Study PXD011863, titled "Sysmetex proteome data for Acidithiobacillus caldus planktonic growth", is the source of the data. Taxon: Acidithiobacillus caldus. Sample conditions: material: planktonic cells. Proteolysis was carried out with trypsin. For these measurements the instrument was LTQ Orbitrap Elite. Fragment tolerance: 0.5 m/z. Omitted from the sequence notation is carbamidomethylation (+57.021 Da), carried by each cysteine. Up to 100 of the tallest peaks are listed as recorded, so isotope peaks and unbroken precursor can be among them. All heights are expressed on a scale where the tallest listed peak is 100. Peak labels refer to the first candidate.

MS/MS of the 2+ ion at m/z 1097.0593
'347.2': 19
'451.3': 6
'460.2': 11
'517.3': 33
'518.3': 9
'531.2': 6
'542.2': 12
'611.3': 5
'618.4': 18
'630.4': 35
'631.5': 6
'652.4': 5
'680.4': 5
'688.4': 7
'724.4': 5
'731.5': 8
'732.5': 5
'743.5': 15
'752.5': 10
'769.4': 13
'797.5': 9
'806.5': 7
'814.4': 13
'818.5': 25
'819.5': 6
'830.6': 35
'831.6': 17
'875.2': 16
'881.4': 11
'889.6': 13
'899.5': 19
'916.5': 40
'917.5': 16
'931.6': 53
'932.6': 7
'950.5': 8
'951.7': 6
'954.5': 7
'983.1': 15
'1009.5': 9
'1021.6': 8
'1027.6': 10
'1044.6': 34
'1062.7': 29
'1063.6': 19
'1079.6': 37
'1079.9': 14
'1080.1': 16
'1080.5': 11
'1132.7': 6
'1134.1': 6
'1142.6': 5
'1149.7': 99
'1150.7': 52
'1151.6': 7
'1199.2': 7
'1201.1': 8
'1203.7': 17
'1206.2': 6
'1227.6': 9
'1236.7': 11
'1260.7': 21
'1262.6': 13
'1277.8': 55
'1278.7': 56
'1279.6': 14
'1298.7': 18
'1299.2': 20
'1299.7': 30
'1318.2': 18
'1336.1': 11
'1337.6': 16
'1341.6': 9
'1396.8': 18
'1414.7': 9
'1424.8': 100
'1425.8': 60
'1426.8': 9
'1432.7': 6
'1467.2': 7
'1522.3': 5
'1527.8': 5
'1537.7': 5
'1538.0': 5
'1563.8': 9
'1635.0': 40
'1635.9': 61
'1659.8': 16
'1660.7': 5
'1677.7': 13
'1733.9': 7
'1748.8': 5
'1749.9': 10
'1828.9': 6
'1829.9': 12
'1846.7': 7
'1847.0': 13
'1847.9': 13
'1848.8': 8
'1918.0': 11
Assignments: y3 at 347.2; y4 at 460.2; y5 at 517.3; y6 at 630.4; y7 at 743.5; y8 at 830.6; y9 at 931.6; y10 at 1062.7; y11 at 1149.7; y12 at 1277.8; y13 at 1424.8; y14 at 1538.0; y15 at 1635.0; y16^2 at 875.2; y18^2 at 983.1; b7 at 769.4; b8 at 916.5; b9 at 1044.6; b11 at 1262.6; b14 at 1563.8; b16 at 1733.9; b17 at 1847.0; b18 at 1918.0; y11-NH3 at 1132.7; b5-NH3 at 542.2; b7-NH3 at 752.5; b8-NH3 at 899.5; b9-NH3 at 1027.6; b13-H2O at 1432.7; b15-NH3 at 1659.8; b17-H2O at 1828.9; b17-NH3 at 1829.9; a5 at 531.2; y5 M+1 at 518.3; y6 M+1 at 631.5; y8 M+1 at 831.6; b8 M+1 at 917.5; y10 M+1 at 1063.6; y11 M+1 at 1150.7; y13 M+1 at 1425.8; b15-NH3 M+1 at 1660.7; b17 M+1 at 1847.9
Proposed peptides:
  VETDNPLFQSMTSLLGLAEK (prob. 0.99)
Modified residues: none; Calculated mass: 2192.1035 Da; Mass error: +0.3 ppm; Matched intensity: 58%; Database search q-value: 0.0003; Observed mass: 2192.104 Da; Order not fixed by the main ion series: V1-E2, T3-D4, E19-K20